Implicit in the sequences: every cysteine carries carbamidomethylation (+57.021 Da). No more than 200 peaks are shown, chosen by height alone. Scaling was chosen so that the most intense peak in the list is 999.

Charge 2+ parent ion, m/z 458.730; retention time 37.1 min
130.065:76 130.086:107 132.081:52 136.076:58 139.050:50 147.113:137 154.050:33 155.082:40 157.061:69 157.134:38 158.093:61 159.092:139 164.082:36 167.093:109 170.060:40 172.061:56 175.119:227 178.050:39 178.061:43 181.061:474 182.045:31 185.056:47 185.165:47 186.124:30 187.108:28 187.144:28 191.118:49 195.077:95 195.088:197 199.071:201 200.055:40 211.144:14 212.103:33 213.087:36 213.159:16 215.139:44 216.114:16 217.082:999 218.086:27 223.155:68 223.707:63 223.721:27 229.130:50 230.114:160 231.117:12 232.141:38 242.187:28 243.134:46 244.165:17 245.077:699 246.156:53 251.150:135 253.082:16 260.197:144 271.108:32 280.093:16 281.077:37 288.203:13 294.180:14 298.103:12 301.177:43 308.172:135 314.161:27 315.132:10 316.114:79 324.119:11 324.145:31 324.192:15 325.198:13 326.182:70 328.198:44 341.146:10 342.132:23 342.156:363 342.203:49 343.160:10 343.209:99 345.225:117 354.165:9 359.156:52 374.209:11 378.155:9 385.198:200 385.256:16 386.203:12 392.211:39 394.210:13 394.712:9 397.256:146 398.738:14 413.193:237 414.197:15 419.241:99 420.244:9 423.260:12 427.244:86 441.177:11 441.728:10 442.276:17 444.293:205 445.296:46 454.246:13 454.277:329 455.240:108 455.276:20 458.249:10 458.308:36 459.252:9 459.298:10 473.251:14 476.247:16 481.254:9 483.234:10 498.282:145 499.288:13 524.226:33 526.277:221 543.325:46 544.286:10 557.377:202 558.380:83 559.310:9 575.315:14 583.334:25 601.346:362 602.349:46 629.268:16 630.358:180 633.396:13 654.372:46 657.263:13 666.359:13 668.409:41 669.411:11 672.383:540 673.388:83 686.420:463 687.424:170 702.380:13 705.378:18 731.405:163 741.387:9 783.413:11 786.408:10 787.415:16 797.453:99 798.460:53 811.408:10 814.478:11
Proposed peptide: DEAFGHLK, 99%
Elemental formula: C41H61N11O13 | Calculated monoisotopic mass: 915.4450 Da | Bonds covered: 6 of 7 | From protein: Lipoxygenase (KK1_013810, A0A151SUB3) | Neutral mass: 915.445 Da | Order not shown by the fragments: D1-E2
Explained peaks: 130.086 [y1-NH3+], 147.113 [y1+], 217.082 [a2+], 218.086 [a2+ iso1], 242.187 [y2-H2O+], 245.077 [b2+], 260.197 [y2+], 298.103 [b3-H2O+], 301.177 [y5++], 308.172 [int. GHL], 316.114 [b3+], 342.156 [int. FGH], 343.160 [int. FGH iso1], 392.211 [y7-H2O++], 397.256 [y3+], 413.193 [int. AFGH], 414.197 [int. AFGH iso1], 454.277 [y4+], 455.240 [int. FGHL], 601.346 [y5+], 602.349 [y5+ iso1], 629.268 [a6+], 657.263 [b6+], 672.383 [y6+], 673.388 [y6+ iso1], 783.413 [y7-H2O+]

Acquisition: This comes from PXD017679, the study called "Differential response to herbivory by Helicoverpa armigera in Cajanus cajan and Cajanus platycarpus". The sample material stems from Cajanus cajan. Recorded for this sample: material: leaf. Proteolysis was carried out with trypsin. The data come from Q Exactive HF.